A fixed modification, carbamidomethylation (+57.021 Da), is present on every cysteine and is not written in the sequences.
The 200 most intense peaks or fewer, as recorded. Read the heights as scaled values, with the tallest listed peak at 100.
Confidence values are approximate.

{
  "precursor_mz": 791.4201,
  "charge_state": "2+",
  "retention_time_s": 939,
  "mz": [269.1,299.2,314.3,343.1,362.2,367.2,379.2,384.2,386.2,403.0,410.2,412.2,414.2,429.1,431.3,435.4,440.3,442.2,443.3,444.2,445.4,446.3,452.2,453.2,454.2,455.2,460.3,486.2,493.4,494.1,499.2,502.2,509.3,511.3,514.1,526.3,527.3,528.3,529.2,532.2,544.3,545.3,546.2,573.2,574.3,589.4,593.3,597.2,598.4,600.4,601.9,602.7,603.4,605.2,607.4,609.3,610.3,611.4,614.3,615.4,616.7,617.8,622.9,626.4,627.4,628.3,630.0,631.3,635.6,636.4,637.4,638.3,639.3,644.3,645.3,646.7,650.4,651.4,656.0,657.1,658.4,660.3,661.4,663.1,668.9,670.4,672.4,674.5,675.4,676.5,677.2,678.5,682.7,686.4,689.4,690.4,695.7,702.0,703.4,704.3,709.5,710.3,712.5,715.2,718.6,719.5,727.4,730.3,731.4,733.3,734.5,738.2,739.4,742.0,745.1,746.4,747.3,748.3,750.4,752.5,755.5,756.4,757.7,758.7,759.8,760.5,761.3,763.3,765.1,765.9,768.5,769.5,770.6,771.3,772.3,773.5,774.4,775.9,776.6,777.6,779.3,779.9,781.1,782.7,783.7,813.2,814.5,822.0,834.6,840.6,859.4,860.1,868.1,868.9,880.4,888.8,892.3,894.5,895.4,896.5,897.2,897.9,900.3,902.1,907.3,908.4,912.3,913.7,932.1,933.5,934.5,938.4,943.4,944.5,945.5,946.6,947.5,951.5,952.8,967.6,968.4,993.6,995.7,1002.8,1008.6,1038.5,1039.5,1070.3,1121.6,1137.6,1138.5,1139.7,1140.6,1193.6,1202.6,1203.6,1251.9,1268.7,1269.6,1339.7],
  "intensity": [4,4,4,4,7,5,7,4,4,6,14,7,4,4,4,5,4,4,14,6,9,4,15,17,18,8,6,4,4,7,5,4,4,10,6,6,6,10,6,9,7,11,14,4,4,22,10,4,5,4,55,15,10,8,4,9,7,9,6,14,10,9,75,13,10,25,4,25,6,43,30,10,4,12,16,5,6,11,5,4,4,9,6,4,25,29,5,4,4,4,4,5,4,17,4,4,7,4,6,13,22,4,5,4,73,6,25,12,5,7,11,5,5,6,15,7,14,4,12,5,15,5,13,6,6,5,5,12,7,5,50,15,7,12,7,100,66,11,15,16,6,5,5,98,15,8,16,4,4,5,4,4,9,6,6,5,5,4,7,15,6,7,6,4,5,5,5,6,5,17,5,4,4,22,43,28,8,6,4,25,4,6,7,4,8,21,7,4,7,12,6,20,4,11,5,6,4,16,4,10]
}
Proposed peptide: NKAETAAKHGEAQVK
ID confidence: 99%
PTMs: none; Precursor mass error: -0.9 ppm; Share of listed intensity explained: 27%; Bonds covered: 12 of 14; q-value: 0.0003; Termini: one end was not made by the enzyme; Residues whose order the peaks leave open: A12-V14
Annotation:
| m/z | ion |
|---|---|
| 445.4 | y4 |
| 574.3 | y5 |
| 631.3 | y6 |
| 768.5 | y7 |
| 896.5 | y8 |
| 967.6 | y9 |
| 1038.5 | y10 |
| 1139.7 | y11 |
| 1268.7 | y12 |
| 1339.7 | y13 |
| 670.4 | y13(2+) |
| 734.5 | y14(2+) |
| 314.3 | b3 |
| 443.3 | b4 |
| 544.3 | b5 |
| 615.4 | b6 |
| 686.4 | b7 |
| 814.5 | b8 |
| 951.5 | b9 |
| 1008.6 | b10 |
| 1137.6 | b11 |
| 718.6 | b14(2+) |
| 750.4 | y7-H2O |
| 1121.6 | y11-H2O |
| 526.3 | b5-H2O |
| 527.3 | b5-NH3 |
| 598.4 | b6-NH3 |
| 933.5 | b9-H2O |
| 782.7 | p-H2O(2+) |
| 769.5 | y7+i |
| 1039.5 | y10+i |
| 1138.5 | b11+i |
| 1140.6 | y11+i |
| 1269.6 | y12+i |

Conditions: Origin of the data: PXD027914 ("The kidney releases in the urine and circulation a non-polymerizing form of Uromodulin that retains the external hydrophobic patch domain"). Organism of origin: Homo sapiens. Experimental condition: method: Orbitrap Fusion Lumos, chymotrypsin digest, CID. Proteins were subjected to digestion with chymotrypsin. Fragmentation used: CID. Low-resolution MS/MS; allow 0.5 m/z on fragment masses.